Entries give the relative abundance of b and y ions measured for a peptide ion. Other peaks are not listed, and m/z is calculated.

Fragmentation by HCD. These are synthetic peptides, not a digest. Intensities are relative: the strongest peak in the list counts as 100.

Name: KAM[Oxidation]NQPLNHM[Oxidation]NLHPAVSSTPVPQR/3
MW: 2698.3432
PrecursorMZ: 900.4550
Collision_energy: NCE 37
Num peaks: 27
175.119 6 y1
200.139 2 b2
347.175 4 b3
400.230 11 y3
461.218 2 b4
525.761 3 b9 2+
569.814 2 y11 2+
589.276 3 b5
596.352 15 y5
599.279 1 b10 2+
638.344 3 y12 2+
656.300 3 b11 2+
686.329 1 b6
697.399 4 y6
781.372 1 b13 2+
784.431 7 y7
799.413 1 b7
871.463 20 y8
893.954 2 y16 2+
913.456 2 b8
970.532 12 y9
1041.569 10 y10
1050.515 2 b9
1056.044 3 y19 2+
1138.621 100 y11
1275.680 12 y12
1502.807 3 y14

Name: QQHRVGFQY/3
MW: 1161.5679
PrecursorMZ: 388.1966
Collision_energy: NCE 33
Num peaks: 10
182.081 100 y1
257.124 7 b2
275.646 9 b4 2+
325.180 2 b5 2+
353.691 20 b6 2+
394.183 5 b3
427.225 57 b7 2+
550.284 8 b4
706.374 28 b6
853.443 13 b7

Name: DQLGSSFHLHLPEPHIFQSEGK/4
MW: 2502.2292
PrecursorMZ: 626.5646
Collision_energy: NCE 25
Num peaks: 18
147.113 5 y1
204.134 4 y2
244.093 57 b2
357.177 9 b3
521.769 28 y9 2+
548.267 2 y5
618.312 18 b11 2+
634.817 9 y11 2+
639.332 2 y16 3+
668.343 3 y17 3+
691.359 6 y12 2+
695.350 3 b18 3+
697.353 11 y18 3+
716.360 83 y19 3+
731.360 5 b13 2+
754.055 100 y20 3+
759.889 4 y13 2+
808.420 4 y7

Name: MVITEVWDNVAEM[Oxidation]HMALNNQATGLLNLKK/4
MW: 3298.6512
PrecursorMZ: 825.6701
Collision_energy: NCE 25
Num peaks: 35
147.113 9 y1
231.116 100 b2
275.208 3 y2
296.196 4 y8 3+
344.200 24 b3
388.292 3 y3
445.248 13 b4
479.308 3 y9 2+
502.335 7 y4
543.338 6 y10 2+
574.291 12 b5
600.359 5 y11 2+
615.419 6 y5
638.341 3 y17 3+
657.380 6 y12 2+
673.359 12 b6
705.035 6 y19 3+
776.072 5 y21 3+
785.524 12 y7
814.414 15 y22 3+
859.438 5 b7
876.440 39 y23 3+
909.463 36 y24 3+
952.477 17 y25 3+
957.008 9 y17 2+
957.609 14 y9
986.160 29 y26 3+
1021.530 14 y18 2+
1023.855 12 y27 3+
1057.048 32 y19 2+
1163.604 8 y21 2+
1221.117 18 y22 2+
1313.754 5 y12
1314.157 21 y23 2+
1363.691 4 y24 2+

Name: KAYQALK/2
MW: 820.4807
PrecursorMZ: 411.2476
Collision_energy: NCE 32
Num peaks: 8
147.113 66 y1
260.197 12 y2
331.234 32 y3
459.293 7 y4
491.261 7 b4
562.298 8 b5
622.356 52 y5
693.393 100 y6

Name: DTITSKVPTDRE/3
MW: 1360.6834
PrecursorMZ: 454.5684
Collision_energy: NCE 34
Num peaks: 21
148.060 78 y1
217.082 22 b2
304.162 9 y2
309.148 19 y5 2+
330.166 2 b3
358.682 1 y6 2+
419.188 5 y3
422.730 37 y7 2+
431.214 3 b4
466.246 6 y8 2+
516.770 19 y9 2+
518.246 1 b5
573.312 10 y10 2+
607.822 1 b11 2+
617.289 100 y5
623.836 3 y11 2+
716.357 19 y6
745.409 1 b7
844.452 4 y7
931.484 5 y8
1032.532 1 y9

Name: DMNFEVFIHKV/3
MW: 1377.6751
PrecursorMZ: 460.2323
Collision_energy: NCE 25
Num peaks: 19
118.086 20 y1
246.181 12 y2
247.075 18 b2
248.666 1 y4 2+
322.200 6 y5 2+
361.118 5 b3
371.734 6 y6 2+
383.240 10 y3
436.255 7 y7 2+
496.324 8 y4
508.186 1 b4
509.790 33 y8 2+
566.811 100 y9 2+
632.331 5 y10 2+
637.229 2 b5
643.393 14 y5
736.297 1 b6
742.461 9 y6
871.504 9 y7

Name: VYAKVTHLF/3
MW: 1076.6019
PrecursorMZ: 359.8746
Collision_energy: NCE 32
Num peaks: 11
166.086 100 y1
263.139 18 b2
279.170 56 y2
372.724 27 y6 2+
408.242 13 y7 2+
416.229 100 y3
462.271 28 b4
517.277 72 y4
616.345 72 y5
744.440 61 y6
815.477 29 y7

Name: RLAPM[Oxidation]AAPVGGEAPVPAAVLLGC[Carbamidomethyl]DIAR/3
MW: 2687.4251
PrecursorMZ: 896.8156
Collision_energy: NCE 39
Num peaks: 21
175.119 85 y1
246.156 10 y2
359.240 53 y3
364.200 12 b7 2+
519.282 13 b11 2+
656.355 10 b6
691.319 87 y6
727.392 51 b7
804.403 42 y7
917.487 59 y8
923.513 16 b9
1016.556 25 y9
1037.556 18 b11
1087.593 30 y10
1158.630 17 y11
1166.599 20 b12
1237.636 38 b13
1255.683 100 y12
1257.664 17 b26 2+
1433.757 10 b15
1451.804 22 y14

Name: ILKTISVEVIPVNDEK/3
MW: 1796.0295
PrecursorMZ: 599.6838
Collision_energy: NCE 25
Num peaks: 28
147.113 1 y1
227.175 2 b2
276.155 2 y2
351.177 25 y6 2+
355.270 1 b3
378.255 1 b7 2+
391.182 1 y3
407.719 6 y7 2+
442.776 11 b8 2+
456.318 1 b4
457.253 1 y8 2+
492.310 17 b9 2+
505.225 2 y4
521.774 1 y9 2+
548.852 2 b10 2+
569.402 2 b5
604.294 2 y5
656.434 1 b6
701.346 100 y6
755.503 3 b7
785.938 2 y14 2+
814.430 11 y7
842.480 1 y15 2+
884.545 19 b8
913.499 5 y8
983.614 29 b9
1042.542 1 y9
1096.698 4 b10

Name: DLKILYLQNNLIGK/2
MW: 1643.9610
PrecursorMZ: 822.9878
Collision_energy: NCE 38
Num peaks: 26
147.113 16 y1
204.134 70 y2
229.118 14 b2
317.218 35 y3
357.213 27 b3
430.302 14 y4
470.297 100 b4
494.297 2 b8 2+
544.345 16 y5
551.319 3 b9 2+
583.381 13 b5
588.343 1 y10 2+
608.340 2 b10 2+
658.388 22 y6
664.882 1 b11 2+
708.932 1 y12 2+
786.447 13 y7
899.531 17 y8
987.587 6 b8
1062.594 20 y9
1101.630 2 b9
1175.678 19 y10
1215.673 4 b10
1288.762 7 y11
1328.757 1 b11
1416.857 1 y12

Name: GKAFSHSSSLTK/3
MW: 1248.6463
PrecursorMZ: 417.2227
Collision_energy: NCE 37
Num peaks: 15
147.113 94 y1
186.124 50 b2
248.160 100 y2
257.161 14 b3
314.664 8 b6 2+
361.245 12 y3
380.203 40 y7 2+
423.719 25 y8 2+
448.277 11 y4
497.254 14 y9 2+
532.772 10 y10 2+
535.309 25 y5
622.341 68 y6
759.400 16 y7
846.432 30 y8

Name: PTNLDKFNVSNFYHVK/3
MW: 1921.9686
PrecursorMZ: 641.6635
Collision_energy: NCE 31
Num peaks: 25
147.113 65 y1
199.108 69 b2
246.181 32 y2
313.151 27 b3
383.240 40 y3
426.235 23 b4
465.738 13 b8 2+
497.261 9 y8 2+
515.272 16 b9 2+
541.262 33 b5
546.303 25 y4
615.809 20 b11 2+
669.357 15 b6
691.864 15 y11 2+
693.372 28 y5
749.378 25 y12 2+
805.920 20 y13 2+
807.415 46 y6
839.405 21 b14 2+
862.941 58 y14 2+
894.447 100 y7
913.465 94 y15 2+
993.515 23 y8
1107.558 19 y9
1254.627 22 y10

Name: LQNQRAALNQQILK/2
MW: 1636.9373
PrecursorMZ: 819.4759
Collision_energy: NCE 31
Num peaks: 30
147.113 40 y1
242.150 31 b2
260.197 62 y2
356.193 7 b3
373.281 31 y3
448.259 2 b8 2+
484.251 8 b4
501.340 12 y4
505.281 14 b9 2+
569.310 76 b10 2+
629.398 6 y5
633.339 100 b11 2+
640.353 15 b5
689.881 29 b12 2+
698.905 8 y12 2+
711.390 9 b6
743.441 14 y6
746.423 6 b13 2+
762.934 3 y13 2+
782.427 32 b7
856.525 9 y7
895.511 55 b8
927.562 7 y8
998.599 8 y9
1009.554 43 b9
1137.612 42 b10
1265.671 48 b11
1378.755 36 b12
1396.802 6 y12
1491.839 14 b13